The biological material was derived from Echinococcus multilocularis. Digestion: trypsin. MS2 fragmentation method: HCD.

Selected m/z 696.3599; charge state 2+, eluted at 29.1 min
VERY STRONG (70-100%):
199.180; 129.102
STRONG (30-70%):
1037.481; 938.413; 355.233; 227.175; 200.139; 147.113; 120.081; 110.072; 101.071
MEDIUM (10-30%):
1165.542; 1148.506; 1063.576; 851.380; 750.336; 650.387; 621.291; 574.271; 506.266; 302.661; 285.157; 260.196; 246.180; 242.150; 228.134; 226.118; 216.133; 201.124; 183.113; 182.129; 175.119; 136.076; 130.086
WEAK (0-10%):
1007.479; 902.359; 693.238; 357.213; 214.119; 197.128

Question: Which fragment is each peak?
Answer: immonium Q 101.071, y1-H2O+ 129.102, y1-NH3+ 130.086, y1+ 147.113, a2+ 199.180, QV-CO internal 200.139, b2+ 227.175, QV internal 228.134, IQ internal 242.150, y2+ 246.180, b3+ 355.233, y3-H2O+ 357.213, y4+ 506.266, y10-H2O++ 574.271, y5+ 621.291, y6+ 750.336, y7+ 851.380, y8+ 938.413, y9+ 1037.481, y10-NH3+ 1148.506, y10+ 1165.542

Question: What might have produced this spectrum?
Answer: LIQVSTEDMEVK (high, 99%)

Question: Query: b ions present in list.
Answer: b2 and b3.

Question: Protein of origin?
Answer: U4:U6 small nuclear ribonucleoprotein Prp4 (EmuJ_000792350, A0A068Y737), residues 51 to 62.